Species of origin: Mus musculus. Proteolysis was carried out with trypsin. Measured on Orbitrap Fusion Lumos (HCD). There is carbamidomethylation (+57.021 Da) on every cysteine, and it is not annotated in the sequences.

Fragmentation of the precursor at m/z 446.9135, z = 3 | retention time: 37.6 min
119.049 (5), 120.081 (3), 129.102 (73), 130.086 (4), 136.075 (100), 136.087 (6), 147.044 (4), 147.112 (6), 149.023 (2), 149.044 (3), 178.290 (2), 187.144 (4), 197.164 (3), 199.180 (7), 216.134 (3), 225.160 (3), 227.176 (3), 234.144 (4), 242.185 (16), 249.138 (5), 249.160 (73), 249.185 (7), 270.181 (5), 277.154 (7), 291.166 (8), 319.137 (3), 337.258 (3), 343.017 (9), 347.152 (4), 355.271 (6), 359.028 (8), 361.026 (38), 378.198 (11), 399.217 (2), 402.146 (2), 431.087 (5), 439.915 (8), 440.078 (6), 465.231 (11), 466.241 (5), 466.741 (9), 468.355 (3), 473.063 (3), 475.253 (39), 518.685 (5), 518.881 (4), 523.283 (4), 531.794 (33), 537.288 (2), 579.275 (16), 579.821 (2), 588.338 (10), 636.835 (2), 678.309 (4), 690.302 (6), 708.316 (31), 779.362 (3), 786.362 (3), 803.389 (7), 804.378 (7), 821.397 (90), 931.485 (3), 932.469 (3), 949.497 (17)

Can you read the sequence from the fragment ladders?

Given a precursor m/z of 446.9135 and a charge of 3+, the neutral mass equals 1337.719 Da.

The y ladder begins at 19.018 (water plus a proton) and is read from the C-terminus:
y1 147.112: +128.094 = K
y2 234.144: +87.032 = S
y3 291.166: +57.022 = G
y4 378.198: +87.032 = S
y5 465.231: +87.033 = S
y6 579.275: +114.044 = N
y7 708.316: +129.041 = E
y8 821.397: +113.081 = L/I
y9 949.497: +128.100 = K
Step from the final y ion to the whole peptide (MH+): 389.23 = residues not identified by this step

These singly charged ions give only part of the sequence: [389.23]KLENSSGSK. L = Leu or Ile.

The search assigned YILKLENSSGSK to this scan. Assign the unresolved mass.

389.23 Da is YIL, whose residues add up to 389.231.
The peptide's calculated mass is 1337.719 Da.

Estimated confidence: secure, 99%
Fragment annotation: 129.102 [y_1-H2O], 130.086 [y_1-NH3], 136.075 [immonium Y], 147.112 [y_1], 199.180 [IL-CO internal], 216.134 [y_2-H2O], 227.176 [IL internal], 234.144 [y_2], 242.185 [LK internal], 249.160 [a_2], 277.154 [b_2], 291.166 [y_3], 355.271 [ILK internal], 378.198 [y_4], 465.231 [y_5], 466.241 [y_9-H2O++], 466.741 [y_9-NH3++], 468.355 [ILKL internal], 475.253 [y_9++], 523.283 [y_10-NH3++], 531.794 [y_10++], 579.275 [y_6], 579.821 [y_11-NH3++], 588.338 [y_11++], 690.302 [y_7-H2O], 708.316 [y_7], 803.389 [y_8-H2O], 804.378 [y_8-NH3], 821.397 [y_8], 931.485 [y_9-H2O], 932.469 [y_9-NH3], 949.497 [y_9]